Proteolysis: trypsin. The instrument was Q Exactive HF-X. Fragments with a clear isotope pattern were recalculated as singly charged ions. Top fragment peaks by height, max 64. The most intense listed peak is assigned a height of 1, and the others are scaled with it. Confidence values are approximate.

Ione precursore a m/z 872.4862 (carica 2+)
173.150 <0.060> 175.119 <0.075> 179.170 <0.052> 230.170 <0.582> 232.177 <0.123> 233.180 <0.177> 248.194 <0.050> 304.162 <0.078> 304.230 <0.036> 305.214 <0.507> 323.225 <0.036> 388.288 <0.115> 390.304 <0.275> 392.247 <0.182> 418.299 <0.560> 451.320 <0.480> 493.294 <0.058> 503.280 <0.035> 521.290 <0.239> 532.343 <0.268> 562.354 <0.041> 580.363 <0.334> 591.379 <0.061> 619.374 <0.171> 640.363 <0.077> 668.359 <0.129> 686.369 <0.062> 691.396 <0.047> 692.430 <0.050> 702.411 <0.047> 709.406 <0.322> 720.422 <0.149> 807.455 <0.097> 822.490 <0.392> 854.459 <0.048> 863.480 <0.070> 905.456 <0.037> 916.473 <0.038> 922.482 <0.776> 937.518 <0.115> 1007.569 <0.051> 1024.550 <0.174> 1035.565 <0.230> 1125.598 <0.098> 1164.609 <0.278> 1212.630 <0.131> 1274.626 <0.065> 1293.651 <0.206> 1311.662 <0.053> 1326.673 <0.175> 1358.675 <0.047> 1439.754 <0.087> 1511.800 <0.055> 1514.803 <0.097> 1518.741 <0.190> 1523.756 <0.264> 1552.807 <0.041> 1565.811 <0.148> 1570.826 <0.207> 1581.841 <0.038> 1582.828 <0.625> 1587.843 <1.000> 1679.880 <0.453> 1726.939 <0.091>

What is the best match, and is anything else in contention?
#1 (+304.21)-LNSTSDIEEK(+304.21) (0.99)

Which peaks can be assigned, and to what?
305.21 -> intact tag, 390.30 -> a1, 418.30 -> b1, 451.32 -> y1, 532.34 -> b2, 562.35 -> y2-18, 580.36 -> y2, 591.38 -> a3, 619.37 -> b3, 691.40 -> y3-18, 692.43 -> a4, 702.41 -> b4-18, 709.41 -> y3, 720.42 -> b4, 807.46 -> b5, 822.49 -> y4, 863.48 -> precursor-18(2+), 905.46 -> b6-17, 922.48 -> b6, 937.52 -> y5, 1007.57 -> a7, 1024.55 -> y6, 1035.57 -> b7, 1125.60 -> y7, 1164.61 -> b8, 1212.63 -> y8, 1293.65 -> b9, 1326.67 -> y9